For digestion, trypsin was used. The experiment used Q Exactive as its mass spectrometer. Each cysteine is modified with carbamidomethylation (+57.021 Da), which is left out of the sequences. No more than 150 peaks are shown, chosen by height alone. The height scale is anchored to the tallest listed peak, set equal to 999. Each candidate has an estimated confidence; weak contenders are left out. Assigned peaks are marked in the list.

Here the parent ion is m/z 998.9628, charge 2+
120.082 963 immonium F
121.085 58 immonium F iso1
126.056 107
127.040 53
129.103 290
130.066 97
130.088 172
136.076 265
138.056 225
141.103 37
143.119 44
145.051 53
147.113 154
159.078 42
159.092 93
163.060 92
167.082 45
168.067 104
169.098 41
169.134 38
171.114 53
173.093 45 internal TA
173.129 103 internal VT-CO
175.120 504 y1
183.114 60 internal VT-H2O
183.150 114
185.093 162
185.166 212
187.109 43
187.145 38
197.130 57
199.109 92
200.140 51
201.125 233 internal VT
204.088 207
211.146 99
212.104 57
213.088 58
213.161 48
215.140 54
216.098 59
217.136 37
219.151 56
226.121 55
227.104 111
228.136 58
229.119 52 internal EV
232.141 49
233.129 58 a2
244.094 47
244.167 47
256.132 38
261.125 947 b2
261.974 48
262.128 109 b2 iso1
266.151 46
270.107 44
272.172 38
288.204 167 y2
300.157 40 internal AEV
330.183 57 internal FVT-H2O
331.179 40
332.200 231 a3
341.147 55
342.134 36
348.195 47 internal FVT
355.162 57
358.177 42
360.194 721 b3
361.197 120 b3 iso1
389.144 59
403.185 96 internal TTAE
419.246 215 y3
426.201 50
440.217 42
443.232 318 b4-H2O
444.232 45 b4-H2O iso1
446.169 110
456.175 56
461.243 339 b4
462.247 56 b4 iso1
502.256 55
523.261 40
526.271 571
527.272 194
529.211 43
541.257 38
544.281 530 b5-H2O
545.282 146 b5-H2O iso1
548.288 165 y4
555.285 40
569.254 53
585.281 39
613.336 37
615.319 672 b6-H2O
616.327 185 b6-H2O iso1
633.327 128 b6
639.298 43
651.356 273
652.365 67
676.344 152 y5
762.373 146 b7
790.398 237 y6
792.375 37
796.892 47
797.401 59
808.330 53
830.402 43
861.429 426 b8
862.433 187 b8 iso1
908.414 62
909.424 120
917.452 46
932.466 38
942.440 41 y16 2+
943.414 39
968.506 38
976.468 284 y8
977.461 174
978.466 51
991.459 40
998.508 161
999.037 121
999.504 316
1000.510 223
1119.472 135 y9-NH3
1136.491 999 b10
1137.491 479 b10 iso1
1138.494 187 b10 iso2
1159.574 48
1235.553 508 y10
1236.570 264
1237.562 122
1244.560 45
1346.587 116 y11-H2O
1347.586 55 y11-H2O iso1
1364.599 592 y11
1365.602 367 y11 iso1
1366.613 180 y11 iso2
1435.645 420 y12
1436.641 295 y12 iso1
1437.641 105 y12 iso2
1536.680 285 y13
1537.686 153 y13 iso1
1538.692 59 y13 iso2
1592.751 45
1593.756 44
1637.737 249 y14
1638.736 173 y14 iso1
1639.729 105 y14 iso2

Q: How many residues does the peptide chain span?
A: 17 residues long.

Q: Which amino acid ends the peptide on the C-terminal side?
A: Arginine, R.

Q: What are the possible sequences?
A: [Acetyl]-AFVTTAEVCDANQEMIR
ID confidence: very strong, 99%

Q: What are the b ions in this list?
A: b2, b3, b4, b6, b7, b8 and b10.

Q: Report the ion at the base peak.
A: m/z 1136.491: b10, the first 10 residues (AFVTTAEVCD), charge 1+.

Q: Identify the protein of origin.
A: Putative 4-hydroxy-4-methyl-2-oxoglutarate aldolase 1 (At3g02770, Q9M8R9), residues 2 to 18.